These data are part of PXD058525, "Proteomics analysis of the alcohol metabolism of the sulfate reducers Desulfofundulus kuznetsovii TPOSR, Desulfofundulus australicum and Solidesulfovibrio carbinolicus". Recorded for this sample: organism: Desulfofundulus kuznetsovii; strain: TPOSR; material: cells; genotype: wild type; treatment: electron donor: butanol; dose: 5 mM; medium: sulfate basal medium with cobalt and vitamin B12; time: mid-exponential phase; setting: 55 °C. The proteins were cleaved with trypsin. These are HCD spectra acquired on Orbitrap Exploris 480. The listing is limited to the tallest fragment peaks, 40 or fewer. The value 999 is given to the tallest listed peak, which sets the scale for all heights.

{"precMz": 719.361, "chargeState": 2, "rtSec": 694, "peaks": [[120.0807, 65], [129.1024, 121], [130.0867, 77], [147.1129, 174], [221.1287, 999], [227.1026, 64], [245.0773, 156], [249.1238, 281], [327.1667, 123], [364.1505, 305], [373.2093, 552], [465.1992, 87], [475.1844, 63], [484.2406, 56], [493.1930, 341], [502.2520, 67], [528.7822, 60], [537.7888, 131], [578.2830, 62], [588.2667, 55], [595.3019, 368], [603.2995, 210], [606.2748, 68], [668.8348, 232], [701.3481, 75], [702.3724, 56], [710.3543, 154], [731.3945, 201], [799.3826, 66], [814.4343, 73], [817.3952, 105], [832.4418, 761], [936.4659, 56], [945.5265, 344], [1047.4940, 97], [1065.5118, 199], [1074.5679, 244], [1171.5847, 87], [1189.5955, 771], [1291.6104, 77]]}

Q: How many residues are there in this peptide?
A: It contains 12 residues.

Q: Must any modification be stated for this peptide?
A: No modifications to list.

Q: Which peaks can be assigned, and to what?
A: 120.0807 F immonium; 129.1024 y1-H2O; 130.0867 y1-NH3; 147.1129 y1; 221.1287 a2; 227.1026 internal-EP; 245.0773 internal-DE; 249.1238 b2; 364.1505 b3; 373.2093 y3; 465.1992 a4; 475.1844 b4-H2O; 484.2406 y4-H2O; 493.1930 b4; 502.2520 y4; 528.7822 y9-H2O^2; 537.7888 y9^2; 578.2830 a5; 588.2667 b5-H2O; 595.3019 y10^2; 603.2995 y5; 606.2748 b5; 668.8348 y11^2; 710.3543 prec-H2O^2; 731.3945 y6; 814.4343 y7-H2O; 832.4418 y7; 936.4659 b8; 945.5265 y8; 1047.4940 b9-H2O; 1065.5118 b9; 1074.5679 y9; 1171.5847 y10-H2O; 1189.5955 y10; 1291.6104 b11

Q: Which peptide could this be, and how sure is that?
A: TFDEITKTEPEK, confident

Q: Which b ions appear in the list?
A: b2, b3, b4, b5, b8, b9 and b11.

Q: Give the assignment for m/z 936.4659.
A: m/z 936.4659: b8, the first 8 residues (TFDEITKT), charge 1+.

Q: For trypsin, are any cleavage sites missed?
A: Missed after K7; count 1.

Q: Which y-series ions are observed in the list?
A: y1, y3, y4, y5, y6, y7, y8, y9, y10 and y11.